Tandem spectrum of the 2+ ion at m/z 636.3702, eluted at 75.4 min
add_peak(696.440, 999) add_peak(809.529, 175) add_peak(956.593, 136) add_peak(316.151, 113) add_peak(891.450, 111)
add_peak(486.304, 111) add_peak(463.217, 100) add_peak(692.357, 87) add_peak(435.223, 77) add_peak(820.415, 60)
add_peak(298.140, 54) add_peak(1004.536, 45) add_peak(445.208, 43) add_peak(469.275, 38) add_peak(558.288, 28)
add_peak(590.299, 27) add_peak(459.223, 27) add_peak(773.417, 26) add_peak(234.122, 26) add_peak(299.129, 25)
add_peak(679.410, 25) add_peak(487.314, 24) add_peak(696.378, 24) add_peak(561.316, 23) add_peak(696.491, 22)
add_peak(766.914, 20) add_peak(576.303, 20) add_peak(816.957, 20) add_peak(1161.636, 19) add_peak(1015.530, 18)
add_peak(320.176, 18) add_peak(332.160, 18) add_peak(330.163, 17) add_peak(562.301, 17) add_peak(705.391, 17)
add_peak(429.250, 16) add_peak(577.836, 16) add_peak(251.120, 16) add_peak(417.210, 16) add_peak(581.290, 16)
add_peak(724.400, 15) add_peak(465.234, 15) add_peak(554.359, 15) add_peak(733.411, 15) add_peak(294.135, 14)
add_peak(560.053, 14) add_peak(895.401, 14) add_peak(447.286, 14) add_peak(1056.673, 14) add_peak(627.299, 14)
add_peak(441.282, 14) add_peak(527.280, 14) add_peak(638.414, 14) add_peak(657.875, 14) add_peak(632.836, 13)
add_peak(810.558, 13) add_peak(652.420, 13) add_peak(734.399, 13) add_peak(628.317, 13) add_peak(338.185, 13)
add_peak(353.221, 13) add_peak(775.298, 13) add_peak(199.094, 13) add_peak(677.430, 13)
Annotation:
b3-18: 298.140
b3: 316.151
a4: 435.223
b4-18: 445.208
b4: 463.217
y4-17: 469.275
y4: 486.304
b5-18: 558.288
b5: 576.303
y6-17: 679.410
y6: 696.440
y7: 809.529
y8: 956.593
Candidate peptides: {"ESVFIPIPITR": "90%"}
Modifications: none | Calculated monoisotopic mass: 1270.7285 Da | Precursor error: -2.1 ppm | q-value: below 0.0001

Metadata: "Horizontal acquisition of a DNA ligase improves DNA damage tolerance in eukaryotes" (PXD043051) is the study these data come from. Sampled organism(s): Adineta vaga. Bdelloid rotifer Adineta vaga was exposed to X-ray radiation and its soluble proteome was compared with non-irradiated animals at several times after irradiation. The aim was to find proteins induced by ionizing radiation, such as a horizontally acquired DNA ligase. Experimental condition: material: whole animal soluble protein extract. Protein cleavage by trypsin. Note that the instrument was timsTOF Pro.